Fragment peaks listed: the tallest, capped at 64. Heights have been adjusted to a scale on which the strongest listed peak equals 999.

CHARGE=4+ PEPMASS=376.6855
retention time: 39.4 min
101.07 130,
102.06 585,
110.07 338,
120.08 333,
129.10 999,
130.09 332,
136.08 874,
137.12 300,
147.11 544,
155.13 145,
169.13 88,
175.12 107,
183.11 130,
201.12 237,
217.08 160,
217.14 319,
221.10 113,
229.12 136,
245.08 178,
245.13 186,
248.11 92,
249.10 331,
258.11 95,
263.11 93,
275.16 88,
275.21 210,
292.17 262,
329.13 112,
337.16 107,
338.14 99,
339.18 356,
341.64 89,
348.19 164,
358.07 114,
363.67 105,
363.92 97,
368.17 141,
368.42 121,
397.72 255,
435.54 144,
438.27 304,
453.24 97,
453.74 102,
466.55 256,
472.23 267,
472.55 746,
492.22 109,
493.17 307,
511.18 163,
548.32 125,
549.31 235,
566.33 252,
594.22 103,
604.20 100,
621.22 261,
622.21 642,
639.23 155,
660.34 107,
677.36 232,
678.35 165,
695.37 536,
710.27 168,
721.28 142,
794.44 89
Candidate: AQHEDQVEQYKK as its M+1 isotope
Probability: 0.55
Other contenders: AQHEDQ(deam)VEQYKK, 0.20; AQ(deam)HEDQVEQYKK, 0.15
Taxon: Homo sapiens
Precursor neutral mass: 1502.713 Da (M+1 peak)
What each peak is for the first candidate:
147.11  y1
275.21  y2
438.27  y3
566.33  y4
695.37  y5
348.19  y5(2+)
794.44  y6
397.72  y6(2+)
337.16  b3
129.10  y1-18
130.09  y1-17
548.32  y4-18
549.31  y4-17
275.16  y4-17(2+)
677.36  y5-18
678.35  y5-17
339.18  y5-18(2+)
453.24  y7-17(2+)
101.07  Imm-Q
102.06  Imm-E
110.07  Imm-H
136.08  Imm-Y
453.74  y7-17(2+) iso1

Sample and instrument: The sample was taken from Homo sapiens. Sample conditions: material: FFPE prostate tissue; extract: whole cell protein extract; method: super-SILAC spike-in, SAX fractionation, Q Exactive. Proteins were cut into peptides with trypsin. How were the ions fragmented? By HCD.